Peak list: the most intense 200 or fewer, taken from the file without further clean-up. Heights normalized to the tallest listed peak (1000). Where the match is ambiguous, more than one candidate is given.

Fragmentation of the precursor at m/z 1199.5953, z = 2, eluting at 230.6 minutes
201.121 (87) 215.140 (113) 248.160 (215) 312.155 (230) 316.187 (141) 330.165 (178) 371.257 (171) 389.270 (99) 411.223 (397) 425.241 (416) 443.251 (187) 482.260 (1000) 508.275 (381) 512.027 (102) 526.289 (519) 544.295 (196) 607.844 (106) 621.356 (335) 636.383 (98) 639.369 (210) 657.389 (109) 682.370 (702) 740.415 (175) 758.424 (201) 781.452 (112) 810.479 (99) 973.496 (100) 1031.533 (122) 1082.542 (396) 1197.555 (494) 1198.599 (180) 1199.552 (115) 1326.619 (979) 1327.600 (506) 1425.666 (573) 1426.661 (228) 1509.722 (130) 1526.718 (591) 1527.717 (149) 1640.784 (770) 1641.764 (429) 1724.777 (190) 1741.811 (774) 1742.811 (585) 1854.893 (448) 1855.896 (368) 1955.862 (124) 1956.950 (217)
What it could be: {"EVTLTLTNTVEDGDEVTVAYTK": 0.99}
Elemental formula: C103H168N24O41
Mass error: -1.6 ppm
Precursor neutral mass: 2397.176 Da
Assigned peaks:
248.160	y2
411.223	y3
482.260	y4
682.370	y6
781.452	y7
1082.542	y10
1197.555	y11
1326.619	y12
1425.666	y13
1526.718	y14
1640.784	y15
1741.811	y16
1854.893	y17
330.165	b3
443.251	b4
544.295	b5
657.389	b6
758.424	b7
1509.722	y14-NH3
1724.777	y16-NH3
312.155	b3-H2O
425.241	b4-H2O
526.289	b5-H2O
639.369	b6-H2O
740.415	b7-H2O
201.121	a2
215.140	int TL
316.187	int TLT
1426.661	y13 isotope
1527.717	y14 isotope
1742.811	y16 isotope
1855.896	y17 isotope

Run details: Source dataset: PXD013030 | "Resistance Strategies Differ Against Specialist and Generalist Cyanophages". Recorded for this sample: organism: Synechococcus; treatment: cyanophage infection. Peptides were produced with trypsin as the protease. The instrument in this experiment was Q Exactive; ions were fragmented by HCD.